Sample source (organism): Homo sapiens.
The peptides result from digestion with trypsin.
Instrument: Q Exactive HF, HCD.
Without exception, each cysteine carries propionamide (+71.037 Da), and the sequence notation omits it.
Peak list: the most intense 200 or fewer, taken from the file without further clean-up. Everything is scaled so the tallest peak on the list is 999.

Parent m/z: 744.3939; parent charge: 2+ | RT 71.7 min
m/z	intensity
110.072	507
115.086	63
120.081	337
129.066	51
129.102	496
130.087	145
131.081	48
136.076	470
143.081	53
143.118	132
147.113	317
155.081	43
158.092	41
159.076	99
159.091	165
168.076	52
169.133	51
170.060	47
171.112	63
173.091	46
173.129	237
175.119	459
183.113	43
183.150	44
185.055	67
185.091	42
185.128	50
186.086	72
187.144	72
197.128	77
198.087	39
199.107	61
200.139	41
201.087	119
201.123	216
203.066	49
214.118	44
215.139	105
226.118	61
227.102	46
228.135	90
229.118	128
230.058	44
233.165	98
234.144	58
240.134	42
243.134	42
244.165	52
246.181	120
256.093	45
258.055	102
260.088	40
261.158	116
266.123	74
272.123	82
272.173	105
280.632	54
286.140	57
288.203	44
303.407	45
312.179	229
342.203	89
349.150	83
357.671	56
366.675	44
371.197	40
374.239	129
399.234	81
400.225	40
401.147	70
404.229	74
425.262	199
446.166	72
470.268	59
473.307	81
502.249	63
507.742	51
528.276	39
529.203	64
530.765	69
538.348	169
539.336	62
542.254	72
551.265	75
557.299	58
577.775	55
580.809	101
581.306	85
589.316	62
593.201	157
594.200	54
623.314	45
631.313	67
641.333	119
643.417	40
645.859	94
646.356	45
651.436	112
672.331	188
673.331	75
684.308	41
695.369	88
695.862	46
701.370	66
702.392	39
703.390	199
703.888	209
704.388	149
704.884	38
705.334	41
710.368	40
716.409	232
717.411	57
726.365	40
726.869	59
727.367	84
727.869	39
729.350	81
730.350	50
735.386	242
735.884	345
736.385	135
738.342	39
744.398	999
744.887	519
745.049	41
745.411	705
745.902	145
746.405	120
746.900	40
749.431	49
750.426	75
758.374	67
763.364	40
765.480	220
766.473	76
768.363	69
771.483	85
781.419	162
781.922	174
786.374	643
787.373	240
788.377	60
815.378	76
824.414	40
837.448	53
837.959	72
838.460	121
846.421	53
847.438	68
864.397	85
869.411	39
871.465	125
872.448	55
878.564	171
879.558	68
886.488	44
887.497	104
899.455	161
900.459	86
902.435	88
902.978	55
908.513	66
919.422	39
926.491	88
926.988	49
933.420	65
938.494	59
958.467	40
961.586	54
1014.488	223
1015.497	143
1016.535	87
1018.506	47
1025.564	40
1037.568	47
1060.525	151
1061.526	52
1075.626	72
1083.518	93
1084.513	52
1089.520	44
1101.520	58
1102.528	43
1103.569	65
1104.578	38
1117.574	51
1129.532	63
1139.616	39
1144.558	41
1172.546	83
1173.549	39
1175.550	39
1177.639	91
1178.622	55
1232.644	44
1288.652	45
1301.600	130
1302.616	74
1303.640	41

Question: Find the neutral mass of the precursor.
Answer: Subtract 1.00728 from the m/z and multiply the result by 2: 1486.773 Da.

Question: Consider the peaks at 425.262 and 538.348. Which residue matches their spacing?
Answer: Delta = 113.086; match: leucine or isoleucine (L/I) (residue mass 113.084).

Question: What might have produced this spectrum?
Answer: QGYNM(+15.99)LNLLIHR (prob. 0.99)

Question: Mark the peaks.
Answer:
| m/z | ion |
|---|---|
| 175.12 | y1+ |
| 312.18 | y2+ |
| 425.26 | y3+ |
| 538.35 | y4+ |
| 651.44 | y5+ |
| 765.48 | y6+ |
| 878.56 | y7+ |
| 1139.62 | y9+ |
| 186.09 | b2+ |
| 349.15 | b3+ |
| 168.08 | b2-H2O+ |
| 446.17 | b4-NH3+ |
| 593.20 | b5-NH3+ |
| 933.42 | b8-NH3+ |
| 158.09 | a2+ |
| 735.39 | p-H2O++ |
| 735.88 | p-NH3++ |
| 744.40 | p++ |
| 110.07 | immonium H |
| 136.08 | immonium Y |
| 594.20 | b5-NH3+ isotope |
| 736.39 | p-NH3++ isotope |

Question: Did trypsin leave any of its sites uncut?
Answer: Missed sites: 0.

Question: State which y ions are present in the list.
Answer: y1, y2, y3, y4, y5, y6, y7 and y9.

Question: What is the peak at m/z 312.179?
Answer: That's y2+ at m/z 312.179, in other words the last 2 residues (HR), charge 1+.

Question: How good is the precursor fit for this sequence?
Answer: A theoretical m/z of 744.3930 puts the error at +1.2 ppm.